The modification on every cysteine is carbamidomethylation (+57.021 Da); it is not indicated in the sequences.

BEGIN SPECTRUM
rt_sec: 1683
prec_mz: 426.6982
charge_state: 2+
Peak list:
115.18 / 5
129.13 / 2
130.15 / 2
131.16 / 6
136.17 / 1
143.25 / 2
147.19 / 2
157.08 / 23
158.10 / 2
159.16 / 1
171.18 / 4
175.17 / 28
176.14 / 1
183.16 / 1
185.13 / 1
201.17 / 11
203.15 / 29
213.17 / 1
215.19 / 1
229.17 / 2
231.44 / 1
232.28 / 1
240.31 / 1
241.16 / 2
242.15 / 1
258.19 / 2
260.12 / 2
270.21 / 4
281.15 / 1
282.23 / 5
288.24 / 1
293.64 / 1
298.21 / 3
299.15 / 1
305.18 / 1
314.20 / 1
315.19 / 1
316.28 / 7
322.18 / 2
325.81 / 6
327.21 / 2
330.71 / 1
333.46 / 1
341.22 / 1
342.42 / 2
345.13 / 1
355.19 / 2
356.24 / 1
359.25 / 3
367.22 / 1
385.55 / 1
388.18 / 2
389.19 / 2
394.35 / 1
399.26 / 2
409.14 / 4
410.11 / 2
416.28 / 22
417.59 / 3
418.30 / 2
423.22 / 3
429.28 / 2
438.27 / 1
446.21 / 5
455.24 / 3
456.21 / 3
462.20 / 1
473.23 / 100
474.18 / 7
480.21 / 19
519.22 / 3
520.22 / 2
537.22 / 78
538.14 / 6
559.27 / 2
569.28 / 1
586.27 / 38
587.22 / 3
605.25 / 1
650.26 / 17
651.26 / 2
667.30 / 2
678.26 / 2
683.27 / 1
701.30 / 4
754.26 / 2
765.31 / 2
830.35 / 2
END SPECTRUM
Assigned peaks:
  322.18 y2 +M(ox)R
  423.22 y3 +T
  480.21 y4 +G
  537.22 y5 +G
  650.26 y6 +L
  325.81 y6^2+
  765.31 y7 +D
  203.15 b2 +SD
  316.28 b3 +L
  157.08 y1-H2O
  519.22 y5-H2O
  298.21 b3-H2O
  175.17 y1 or a2
  538.14 y5 iso1
  651.26 y6 iso1
Rank 1: SDLGGTM(ox)R
Probability correct: 0.99
Modified residues: oxidation on M7; Chemical formula: C32H57N11O14S; Theoretical neutral mass: 851.3807 Da; Precursor mass error: +1.3 ppm; Matched intensity: 42%; Cleavages seen: 6 of 7; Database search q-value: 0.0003; Precursor neutral mass: 851.382 Da; Order not fixed by the main ion series: M7-R8

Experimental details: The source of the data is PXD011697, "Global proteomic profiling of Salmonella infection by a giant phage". The sample comes from Salmonella phage SPN3US. Sample conditions: material: cells; medium: M9CA medium with glucose. Proteolysis was carried out with trypsin. The spectra were recorded on Orbitrap Fusion Lumos. Low-resolution MS/MS; allow 0.5 m/z on fragment masses.